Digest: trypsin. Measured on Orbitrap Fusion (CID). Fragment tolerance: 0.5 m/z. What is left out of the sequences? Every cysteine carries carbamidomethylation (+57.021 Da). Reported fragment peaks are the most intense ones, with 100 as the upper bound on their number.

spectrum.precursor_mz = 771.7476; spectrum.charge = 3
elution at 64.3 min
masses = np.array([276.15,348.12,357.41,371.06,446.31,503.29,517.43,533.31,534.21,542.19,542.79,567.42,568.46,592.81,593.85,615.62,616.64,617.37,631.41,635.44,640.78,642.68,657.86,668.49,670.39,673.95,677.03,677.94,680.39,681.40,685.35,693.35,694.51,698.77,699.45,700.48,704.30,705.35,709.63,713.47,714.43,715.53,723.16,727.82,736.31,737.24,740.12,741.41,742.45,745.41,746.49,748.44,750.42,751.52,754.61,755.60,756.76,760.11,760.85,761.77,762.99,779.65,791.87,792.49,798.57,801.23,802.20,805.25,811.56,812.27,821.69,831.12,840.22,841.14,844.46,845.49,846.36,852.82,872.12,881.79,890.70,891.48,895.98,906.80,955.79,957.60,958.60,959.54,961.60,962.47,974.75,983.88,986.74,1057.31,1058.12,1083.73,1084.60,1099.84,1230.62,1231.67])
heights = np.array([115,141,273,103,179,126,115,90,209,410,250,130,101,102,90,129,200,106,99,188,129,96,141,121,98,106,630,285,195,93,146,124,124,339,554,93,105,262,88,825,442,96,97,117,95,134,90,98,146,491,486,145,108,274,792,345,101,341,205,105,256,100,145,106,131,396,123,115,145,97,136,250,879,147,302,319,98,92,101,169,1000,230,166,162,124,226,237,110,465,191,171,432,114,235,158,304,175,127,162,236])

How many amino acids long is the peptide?
Number of residues: 22.

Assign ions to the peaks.
276.15 is y2 | 503.29 is y5 | 713.47 is y7 | 986.74 is y10 | 1083.73 is y11 | 542.19 is y11^2 | 592.81 is y12^2 | 677.03 is y14^2 | 811.56 is y16^2 | 840.22 is y17^2 | 890.70 is y18^2 | 983.88 is y19^2 | 1057.31 is y20^2 | 348.12 is b3 | 534.21 is b4 | 635.44 is b5 | 961.60 is b8 | 1230.62 is b11 | 750.42 is b14^2 | 801.23 is b15^2 | 955.79 is b18^2 | 617.37 is b5-H2O | 714.43 is y7 isotope | 962.47 is b8 isotope | 1084.60 is y11 isotope

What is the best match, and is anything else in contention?
1. AEFWTGLRPATPDGTPIVGATR	99%

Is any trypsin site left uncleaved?
It has none.

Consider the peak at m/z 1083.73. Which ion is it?
You are looking at y11 at m/z 1083.73, which corresponds to the last 11 residues (PDGTPIVGATR), charge 1+.

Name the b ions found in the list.
b3, b4, b5, b8, b11, b14, b15 and b18.

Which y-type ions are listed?
y2, y5, y7, y10, y11, y12, y14, y16, y17, y18, y19 and y20.